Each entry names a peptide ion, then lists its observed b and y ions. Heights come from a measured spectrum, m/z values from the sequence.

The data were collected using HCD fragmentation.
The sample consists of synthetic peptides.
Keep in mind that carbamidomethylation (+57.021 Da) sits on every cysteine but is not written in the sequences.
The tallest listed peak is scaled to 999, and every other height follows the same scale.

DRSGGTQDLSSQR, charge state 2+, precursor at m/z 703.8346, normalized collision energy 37
175.12 : 270 (y1) | 272.14 : 130 (b2) | 303.18 : 50 (y2) | 390.21 : 80 (y3) | 477.24 : 80 (y4) |
590.33 : 739 (y5) | 646.32 : 999 (y12++) | 702.32 : 170 (b7) | 705.35 : 110 (y6) | 817.34 : 639 (b8) |
833.41 : 60 (y7) | 930.43 : 110 (b9) | 991.48 : 90 (y9) | 1048.50 : 140 (y10) | 1135.53 : 250 (y11)

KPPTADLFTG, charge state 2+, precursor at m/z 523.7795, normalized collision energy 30
177.09 : 899 (y2) | 226.15 : 70 (b2) | 324.16 : 50 (y3) | 362.21 : 60 (b7++) | 424.26 : 20 (b4) |
435.74 : 20 (b8++) | 486.26 : 150 (b9++) | 495.29 : 20 (b5) | 610.32 : 150 (b6) | 723.40 : 619 (b7) |
870.47 : 999 (b8)

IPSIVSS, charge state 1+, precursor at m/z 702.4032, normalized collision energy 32
193.08 : 60 (y2) | 211.14 : 180 (b2) | 292.15 : 30 (y3) | 298.18 : 999 (b3) | 405.23 : 20 (y4) |
411.26 : 380 (b4) | 510.33 : 250 (b5) | 589.32 : 200 (y6) | 597.36 : 50 (b6)

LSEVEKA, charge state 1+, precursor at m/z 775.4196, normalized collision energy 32
201.12 : 407 (b2) | 218.15 : 999 (y2) | 330.17 : 962 (b3) | 347.19 : 542 (y3) | 429.23 : 493 (b4) |
446.26 : 259 (y4) | 558.28 : 296 (b5) | 575.30 : 111 (y5) | 662.34 : 136 (y6)

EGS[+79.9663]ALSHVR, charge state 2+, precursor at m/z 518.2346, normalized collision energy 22
175.12 : 250 (y1) | 187.07 : 30 (b2) | 274.19 : 160 (y2) | 306.18 : 30 (y5++) | 341.70 : 130 (y6++) |
354.07 : 110 (b3) | 411.25 : 260 (y3) | 425.11 : 30 (b4) | 425.20 : 140 (y7++) | 453.71 : 90 (y8++) |
498.28 : 999 (y4) | 611.36 : 360 (y5) | 682.40 : 200 (y6) | 849.40 : 30 (y7) | 861.35 : 50 (b8)

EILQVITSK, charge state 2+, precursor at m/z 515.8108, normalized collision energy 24
147.11 : 70 (y1) | 234.14 : 140 (y2) | 243.13 : 430 (b2) | 335.19 : 579 (y3) | 338.21 : 410 (y6++) |
356.22 : 60 (b3) | 394.75 : 629 (y7++) | 448.28 : 589 (y4) | 451.29 : 30 (y8++) | 484.28 : 40 (b4) |
547.34 : 869 (y5) | 583.34 : 50 (b5) | 675.40 : 769 (y6) | 696.43 : 20 (b6) | 788.49 : 999 (y7) |
901.57 : 20 (y8)

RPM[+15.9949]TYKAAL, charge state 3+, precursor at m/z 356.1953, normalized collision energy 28
132.10 : 470 (y1) | 201.10 : 130 (b3++) | 203.14 : 70 (y2) | 254.16 : 999 (b2) | 283.17 : 20 (y5++) |
401.20 : 90 (b3) | 402.27 : 250 (y4) | 432.72 : 130 (b7++) | 468.24 : 130 (b8++) | 502.24 : 90 (b4) |
565.33 : 180 (y5) | 665.31 : 150 (b5) | 793.40 : 60 (b6) | 864.44 : 20 (b7)